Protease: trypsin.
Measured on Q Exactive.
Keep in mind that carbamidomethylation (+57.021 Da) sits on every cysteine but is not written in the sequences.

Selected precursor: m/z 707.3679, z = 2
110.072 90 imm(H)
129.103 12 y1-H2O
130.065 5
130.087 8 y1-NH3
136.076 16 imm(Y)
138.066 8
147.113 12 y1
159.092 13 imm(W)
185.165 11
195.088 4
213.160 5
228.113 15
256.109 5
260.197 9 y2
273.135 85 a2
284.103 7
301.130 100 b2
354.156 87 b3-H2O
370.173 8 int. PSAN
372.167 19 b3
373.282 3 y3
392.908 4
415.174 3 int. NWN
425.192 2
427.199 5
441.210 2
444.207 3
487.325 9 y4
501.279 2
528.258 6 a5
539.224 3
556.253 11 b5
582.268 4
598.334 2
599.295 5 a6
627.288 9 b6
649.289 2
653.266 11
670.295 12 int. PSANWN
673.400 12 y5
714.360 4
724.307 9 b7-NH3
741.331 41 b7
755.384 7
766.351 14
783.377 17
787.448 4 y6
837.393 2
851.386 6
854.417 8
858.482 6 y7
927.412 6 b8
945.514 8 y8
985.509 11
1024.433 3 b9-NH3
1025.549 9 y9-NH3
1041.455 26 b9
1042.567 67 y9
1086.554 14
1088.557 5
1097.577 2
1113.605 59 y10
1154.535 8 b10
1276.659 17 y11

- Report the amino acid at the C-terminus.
  Lysine, written K.

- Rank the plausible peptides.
  HYAPSANWNLLK
Estimated confidence: confident, 99%
Other possibilities: none

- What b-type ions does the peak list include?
  b2, b3, b5, b6, b7, b8, b9 and b10.

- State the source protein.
  Uridine phosphorylase (deoD, A0A0B7GV64, Treponema phagedenis), residues 124 to 135.

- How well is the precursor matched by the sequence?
  With a calculated m/z of 707.3673, the error comes to +0.8 ppm.